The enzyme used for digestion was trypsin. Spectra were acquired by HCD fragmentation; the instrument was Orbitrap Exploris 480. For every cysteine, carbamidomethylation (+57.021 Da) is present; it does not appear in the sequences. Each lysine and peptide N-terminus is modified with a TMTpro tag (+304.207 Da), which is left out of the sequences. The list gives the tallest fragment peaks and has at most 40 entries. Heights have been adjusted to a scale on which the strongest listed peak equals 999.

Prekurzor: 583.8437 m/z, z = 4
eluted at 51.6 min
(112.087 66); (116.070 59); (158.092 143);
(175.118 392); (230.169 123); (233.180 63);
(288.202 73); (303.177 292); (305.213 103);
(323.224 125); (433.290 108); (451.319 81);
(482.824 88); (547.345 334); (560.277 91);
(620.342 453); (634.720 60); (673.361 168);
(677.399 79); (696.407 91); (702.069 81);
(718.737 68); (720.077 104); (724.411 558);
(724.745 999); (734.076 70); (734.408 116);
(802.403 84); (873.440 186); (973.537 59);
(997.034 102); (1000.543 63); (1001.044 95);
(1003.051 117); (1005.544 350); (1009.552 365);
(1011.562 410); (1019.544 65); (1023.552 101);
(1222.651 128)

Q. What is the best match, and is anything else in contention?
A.
1) QKVEPLRAELQEGAR, probability 99%

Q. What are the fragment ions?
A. R-NH3 immonium at 112.087, y1-NH3 at 158.092, y1 at 175.118, y3 at 303.177, cleaved tag at 305.213, b2^2+ at 433.290, b3^2+ at 482.824, b4^2+ at 547.345, y5 at 560.277, y11^2+ at 620.342, y6 at 673.361, b12^3+ at 677.399, b13^3+ at 696.407, y7 at 802.403, y8 at 873.440, y11-NH3 at 1222.651